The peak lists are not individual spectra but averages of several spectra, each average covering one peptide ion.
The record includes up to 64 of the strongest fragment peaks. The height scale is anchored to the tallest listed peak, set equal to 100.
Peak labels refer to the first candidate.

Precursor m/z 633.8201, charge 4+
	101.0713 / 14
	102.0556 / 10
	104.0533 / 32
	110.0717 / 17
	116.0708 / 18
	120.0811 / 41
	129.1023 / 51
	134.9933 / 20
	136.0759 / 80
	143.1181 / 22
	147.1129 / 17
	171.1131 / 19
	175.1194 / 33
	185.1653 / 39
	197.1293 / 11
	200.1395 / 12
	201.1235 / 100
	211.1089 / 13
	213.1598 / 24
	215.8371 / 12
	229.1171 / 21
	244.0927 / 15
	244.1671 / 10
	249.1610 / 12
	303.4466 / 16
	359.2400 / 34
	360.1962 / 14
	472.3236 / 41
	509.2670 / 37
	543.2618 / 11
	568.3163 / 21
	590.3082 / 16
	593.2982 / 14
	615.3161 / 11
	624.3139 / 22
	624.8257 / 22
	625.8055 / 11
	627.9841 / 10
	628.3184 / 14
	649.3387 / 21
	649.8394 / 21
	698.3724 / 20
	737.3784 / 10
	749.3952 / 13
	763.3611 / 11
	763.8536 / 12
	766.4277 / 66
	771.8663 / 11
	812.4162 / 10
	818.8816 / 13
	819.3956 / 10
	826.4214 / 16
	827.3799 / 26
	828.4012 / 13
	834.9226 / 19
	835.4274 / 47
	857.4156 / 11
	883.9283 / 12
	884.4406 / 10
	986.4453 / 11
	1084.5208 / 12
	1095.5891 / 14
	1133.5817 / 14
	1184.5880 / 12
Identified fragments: {"y1": 175.12, "y3": 359.24, "y4": 472.32, "y6": 766.43, "y10(2+)": 590.31, "b2": 213.16, "b3": 360.20, "b14(2+)": 763.36, "b15(2+)": 827.38, "b16(2+)": 883.93, "y6-17": 749.40, "a2": 185.17, "Imm-Q": 101.07, "Imm-E": 102.06, "Imm-M": 104.05, "Imm-H": 110.07, "Imm-Y": 136.08, "b14(2+) M+1": 763.85, "b16(2+) M+1": 884.44}
Candidate sequences:
#1 VIM(+15.99)VDHEGNKVDGDQIMYIIAR [0.90]
Mods: oxidation on M3; Intensity explained: 37%; Cleavages seen: 9 of 21; Organism: Escherichia coli; Order taken from the database: V1-I2, V4-D12, G13-D14, M17-Y18, I20-A21

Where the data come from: The sample was taken from Escherichia coli. Ion dissociation was performed by HCD.